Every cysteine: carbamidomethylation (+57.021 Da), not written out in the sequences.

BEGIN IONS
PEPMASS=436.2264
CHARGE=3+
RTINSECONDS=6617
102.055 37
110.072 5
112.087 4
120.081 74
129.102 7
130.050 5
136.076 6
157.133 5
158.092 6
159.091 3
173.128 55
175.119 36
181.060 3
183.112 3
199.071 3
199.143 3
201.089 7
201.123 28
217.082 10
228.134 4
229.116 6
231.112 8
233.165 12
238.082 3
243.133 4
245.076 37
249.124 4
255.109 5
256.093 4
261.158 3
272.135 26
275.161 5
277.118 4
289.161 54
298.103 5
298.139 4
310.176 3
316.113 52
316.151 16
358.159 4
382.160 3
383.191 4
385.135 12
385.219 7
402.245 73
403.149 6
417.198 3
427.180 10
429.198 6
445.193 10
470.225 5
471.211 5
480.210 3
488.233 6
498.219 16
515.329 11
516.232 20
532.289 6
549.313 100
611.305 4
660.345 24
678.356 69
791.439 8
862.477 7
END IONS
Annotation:
549.313  y4
120.081  F immonium
402.245  y3
678.356  y5
173.128  a2
289.161  y2
316.113  internal DEA
102.055  E immonium
245.076  internal DE
175.119  y1
201.123  b2
272.135  y2-NH3
660.345  y5-H2O
516.232  b5
498.219  b5-H2O
316.151  b3
233.165  internal FI-CO
445.193  b4
217.082  internal DE-CO
427.180  b4-H2O
791.439  y6
385.219  y3-NH3
862.477  y7
229.116  internal LD
488.233  a5
429.198  internal LDEA
532.289  y4-NH3
158.092  y1-NH3
298.103  internal DEA-H2O
275.161  y4++
277.118  internal EF
611.305  b6-H2O
298.139  b3-H2O
249.124  internal EF-CO
358.159  internal LDE
243.133  internal IE
228.134  internal IN
112.087  R-NH3 immonium
417.198  a4
261.158  internal FI
183.112  b2-H2O
Sequence: SLDEAIEFINR, probability 99%
PTMs: none; Molecular formula: C57H91N15O20; Precursor mass error: +0.7 ppm; Explained intensity: 88%; Backbone bonds with an ion: 9 of 10; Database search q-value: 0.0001; Species: Mus musculus; Stretches of unproven order: S1-L2

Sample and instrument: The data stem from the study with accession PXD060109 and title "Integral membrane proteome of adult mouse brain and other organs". Source organism: Mus musculus. Recorded for this sample: genotype: wild type; material: bladder; extract: integral membrane fraction (carbonate-extracted); time: adult. The digest was prepared with trypsin.